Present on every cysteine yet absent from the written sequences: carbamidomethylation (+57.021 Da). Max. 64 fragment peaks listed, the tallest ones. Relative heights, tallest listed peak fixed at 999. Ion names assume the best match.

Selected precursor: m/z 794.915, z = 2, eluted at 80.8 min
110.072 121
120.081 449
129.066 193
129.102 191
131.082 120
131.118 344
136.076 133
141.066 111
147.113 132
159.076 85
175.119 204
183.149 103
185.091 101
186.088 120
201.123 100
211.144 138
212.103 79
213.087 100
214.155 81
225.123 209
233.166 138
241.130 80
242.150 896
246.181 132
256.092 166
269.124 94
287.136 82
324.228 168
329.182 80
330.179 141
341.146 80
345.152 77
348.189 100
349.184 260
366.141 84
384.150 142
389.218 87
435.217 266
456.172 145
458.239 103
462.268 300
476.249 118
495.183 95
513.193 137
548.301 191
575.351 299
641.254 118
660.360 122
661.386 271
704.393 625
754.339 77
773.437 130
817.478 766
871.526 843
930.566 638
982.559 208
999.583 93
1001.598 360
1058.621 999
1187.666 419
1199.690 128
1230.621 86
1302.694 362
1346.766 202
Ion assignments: y1 +R = 175.119; y3 +SS = 349.184; y4 +L = 462.268; y5 +I = 575.351; y6 +E = 704.393; y7 +I = 817.478; y8 +L = 930.566; y9 +A = 1001.598; y10 +G = 1058.621; y11 +E = 1187.666; y12 +D = 1302.694; b2 +GA = 129.066; b3 +G = 186.088; b4 +T = 287.136; b4-H2O = 269.124; b5-H2O = 384.150; b6-H2O = 513.193; b8-H2O = 641.254; b9-H2O = 754.339; internal GT-CO = 131.082; internal GT-H2O = 141.066; internal GT = 159.076; internal LS = 201.123; internal GAL = 242.150
Putative IDs:
* GAGTDEGALIEILSSR (prob. 0.99)
Modifications: none
Chemical formula: C66H113N19O26
Monoisotopic mass: 1587.8104 Da
Matched intensity: 54%
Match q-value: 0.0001
Organism: Dreissena polymorpha
Neutral mass: 1587.815 Da
Residues the ladder does not order: G1-A2

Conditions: Taxonomy: Dreissena polymorpha. The protein sample was treated with trypsin for digestion. The experiment used Q Exactive HF as its mass spectrometer.